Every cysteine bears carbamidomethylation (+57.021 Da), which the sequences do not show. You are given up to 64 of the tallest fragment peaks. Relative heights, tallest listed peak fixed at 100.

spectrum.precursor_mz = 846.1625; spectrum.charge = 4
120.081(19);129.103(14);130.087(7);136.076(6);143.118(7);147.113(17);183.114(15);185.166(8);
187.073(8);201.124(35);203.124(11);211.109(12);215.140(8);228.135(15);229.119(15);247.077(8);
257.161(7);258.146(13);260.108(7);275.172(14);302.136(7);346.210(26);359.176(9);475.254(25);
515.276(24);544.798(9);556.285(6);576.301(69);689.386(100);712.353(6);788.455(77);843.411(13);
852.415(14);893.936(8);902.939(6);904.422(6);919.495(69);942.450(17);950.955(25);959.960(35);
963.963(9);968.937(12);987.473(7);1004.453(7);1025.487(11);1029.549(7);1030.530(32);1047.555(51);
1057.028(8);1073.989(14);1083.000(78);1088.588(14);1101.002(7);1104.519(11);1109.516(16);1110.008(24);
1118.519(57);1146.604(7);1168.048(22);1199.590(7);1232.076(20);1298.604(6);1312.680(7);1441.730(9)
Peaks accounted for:
y1 +K	147.113
y2 +Q	275.172
y3 +A	346.210
y4 +E	475.254
y5 +T	576.301
y6 +I	689.386
y7 +V	788.455
y8 +M	919.495
y9 +Q	1047.555
b2 +EV	229.119
b8	942.450
b10 +KE	1199.590
b11 +L	1312.680
b12 +E	1441.730
b14(2+) +FD	852.415
b15(2+) +T	902.939
b16(2+) +N	959.960
b17(2+) +M	1025.487
b18(2+) +D	1083.000
b19(2+) +A	1118.519
b20(2+) +V	1168.048
b21(2+) +Q	1232.076
y1-18	129.103
y1-17	130.087
y2-18	257.161
y2-17	258.146
y9-18	1029.549
y9-17	1030.530
y9-18(2+)	515.276
b2-18	211.109
b14-18(2+)	843.411
b15-18(2+)	893.936
b16-18(2+)	950.955
b18-18(2+)	1073.989
b19-18(2+)	1109.516
b19-17(2+)	1110.008
a2	201.124
int. EG	187.073
int. IT	215.140
int. VQ	228.135
int. MD	247.077
int. QM	260.108
int. TEA	302.136
int. VQM	359.176
F immonium	120.081
Proposed peptide: EVEGELERKELEFDTNMDAVQMVITEAQK (firm, 99%)
Modifications: none
Formula: C143H233N37O53S2
Error: +2.7 ppm
Cleavages seen: 20 of 28
Protein: Laminin subunit gamma-2 (LAMC2, Q13753)
Position in protein: 1055-1083
Species: Homo sapiens
Residues whose order the peaks leave open: E1-V2, E3-R8, K9-E10, F13-D14

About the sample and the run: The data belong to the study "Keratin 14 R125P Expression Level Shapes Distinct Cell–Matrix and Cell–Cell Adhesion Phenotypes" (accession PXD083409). organism=Homo sapiens. Experimental condition: material: integrin adhesion complexes from keratinocytes; time: 72 h culture; extract: DTBP-crosslinked integrin adhesion complex isolation, in-gel trypsin digestion. The proteins underwent trypsin digestion. The experiment used Q Exactive HF as its mass spectrometer.